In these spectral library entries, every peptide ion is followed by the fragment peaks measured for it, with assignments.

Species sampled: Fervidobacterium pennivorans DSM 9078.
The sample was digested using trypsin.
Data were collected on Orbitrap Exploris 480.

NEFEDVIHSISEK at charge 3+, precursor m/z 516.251
120.08 100 Imm-F
129.07 15
129.10 58 y1-18
130.07 11
130.09 22 y1-17
136.08 25
143.12 8
147.11 38 y1
157.06 8
159.09 8
173.09 9 y3-18^2
173.13 18
175.12 12
181.06 8
183.15 47
185.06 11
185.13 7
187.11 9
197.13 23
199.07 21
201.12 9
211.14 13
215.14 72
216.10 35 a2
216.14 10
226.08 15 b2-18
226.55 27
228.13 8
243.13 10
244.09 18 b2
245.08 13
249.12 23
258.14 8 y2-18
269.09 12
277.12 12
287.10 11
325.19 8
344.15 8 internal-EDV
350.68 16 y6^2
357.11 11
363.19 16 y3
392.14 17 internal-FED
407.22 8 y7^2
434.90 12
438.27 12
476.27 9 y4
488.28 9
502.26 13
514.27 18 y9^2
524.25 8
545.28 8 y5-18
546.78 14
563.30 29 y5
569.79 22 y10-18^2
578.79 14 y10^2
601.83 8
603.33 12
651.86 14
652.34 17
700.36 39 y6
752.35 9
813.45 22 y7
1027.54 13 y9
1092.56 22
How sure: 0.99

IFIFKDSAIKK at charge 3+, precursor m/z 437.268
120.08 100 Imm-F
129.10 91 y1-18
130.09 18 y1-17
136.08 22
141.10 3
143.12 5
147.11 26 y1
155.08 5
159.09 9
166.09 3
169.13 3
170.06 6
173.09 4
174.06 7
175.12 6
178.05 27
180.05 8
200.14 3
201.12 4
207.11 4
225.16 3
226.55 25
232.14 7
233.16 72 a2
244.13 3
244.17 9
254.15 11
258.11 5
261.16 27 b2
265.16 10
274.10 6 internal-DSA
275.21 13 y2
276.17 10 internal-FK
276.21 3
348.17 3
386.73 5 y7-17^2
387.19 3 internal-DSAI
388.29 4 y3
391.19 3 internal-FKD
395.24 8 y7^2
404.22 3
452.26 5
468.78 20 y8^2
504.28 5 internal-IFKD
515.28 7
525.32 15 y9^2
546.36 5 y5
549.27 3
561.29 3
598.86 16 y10^2
617.34 4
643.38 4 y6-18
644.36 5 y6-17
651.34 4
661.39 16 y6
662.36 7
688.39 5
744.43 4
775.44 3
789.48 22 y7
791.44 3
809.42 3
922.51 3 b8
936.55 25 y8
How sure: 0.99

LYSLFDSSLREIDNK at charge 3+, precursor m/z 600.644
120.08 38 Imm-F
129.10 35 y1-18
130.06 20
130.09 9 y1-17
136.08 93 Imm-Y
142.06 14
143.12 10
147.11 22 y1
159.09 38
169.08 7
171.11 9
173.13 54
175.12 7
201.12 24
219.15 13
226.12 7
226.54 19
226.57 10
228.13 17
249.16 61 a2
256.11 20
258.14 13
261.16 28 y2
273.13 100
277.15 16 b2
283.12 8
284.10 17
301.13 39
313.22 7
341.22 8
346.18 6 b3-18
355.20 7
358.15 19
376.18 8 y3
418.26 16
478.21 6
483.77 6
531.28 7 y9^2
583.31 8 b10-17^2
614.39 74
640.33 10
644.31 14
662.33 17 y11^2
663.35 8
672.36 6
719.37 7
720.38 23
729.41 41
753.41 7
762.39 19 y13^2
833.46 23
842.49 19
899.52 99
916.44 6
955.40 16
1003.57 25
1061.55 11 y9
1063.50 10
1095.58 10
1176.58 15 y10
1178.56 6
1263.61 14
1264.63 8
1323.64 11 y11
How sure: 0.99